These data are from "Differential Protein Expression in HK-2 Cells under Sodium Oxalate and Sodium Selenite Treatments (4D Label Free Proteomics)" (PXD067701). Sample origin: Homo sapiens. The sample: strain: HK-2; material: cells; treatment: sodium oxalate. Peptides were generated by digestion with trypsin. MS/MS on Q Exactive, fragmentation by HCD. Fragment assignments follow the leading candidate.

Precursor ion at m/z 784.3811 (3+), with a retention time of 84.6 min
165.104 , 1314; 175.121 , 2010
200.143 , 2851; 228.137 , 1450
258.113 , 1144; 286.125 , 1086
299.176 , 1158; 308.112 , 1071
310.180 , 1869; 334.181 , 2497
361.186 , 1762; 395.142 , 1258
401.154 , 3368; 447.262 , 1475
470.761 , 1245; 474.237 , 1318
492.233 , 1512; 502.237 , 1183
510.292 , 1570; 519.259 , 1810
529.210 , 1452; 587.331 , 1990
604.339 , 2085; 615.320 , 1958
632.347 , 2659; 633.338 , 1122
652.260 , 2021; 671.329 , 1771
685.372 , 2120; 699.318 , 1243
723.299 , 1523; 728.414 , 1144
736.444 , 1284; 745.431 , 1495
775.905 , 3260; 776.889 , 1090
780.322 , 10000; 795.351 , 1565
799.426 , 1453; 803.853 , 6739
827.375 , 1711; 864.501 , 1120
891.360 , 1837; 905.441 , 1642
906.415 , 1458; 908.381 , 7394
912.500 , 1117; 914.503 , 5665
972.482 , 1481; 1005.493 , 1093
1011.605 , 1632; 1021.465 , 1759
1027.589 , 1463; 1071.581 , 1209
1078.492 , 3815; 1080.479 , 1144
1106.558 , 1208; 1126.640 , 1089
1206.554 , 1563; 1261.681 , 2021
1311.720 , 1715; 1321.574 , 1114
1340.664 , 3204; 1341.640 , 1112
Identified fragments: {"175.12": "y1", "361.19": "y3", "492.23": "y4", "652.26": "y5", "723.30": "y6", "780.32": "y7", "908.38": "y8", "1021.47": "y9", "1078.49": "y10", "1206.55": "y11", "1321.57": "y12", "803.85": "y15^2", "299.18": "b3", "519.26": "b5", "632.35": "b6", "745.43": "b7", "891.36": "y8-NH3", "502.24": "b5-NH3", "615.32": "b6-NH3", "728.41": "b7-NH3", "286.13": "internal PGM", "334.18": "internal GYI", "401.15": "internal PGMD", "447.26": "internal GYII", "529.21": "internal PGMDQ"}
Peptide: IGQGYIIPGMDQGLQGAC[Carbamidomethyl]MGER
Posterior probability: 99%
Other possibilities: none
Modified residues: carbamidomethylation on C18 | Formula: C98H159N29O32S3 | Theoretical neutral mass: 2350.0868 Da | Precursor error: +14.7 ppm | Explained intensity: 50% | Bonds covered: 15 of 21 | Protein's organism: Homo sapiens | Cleavage: one end was not made by the enzyme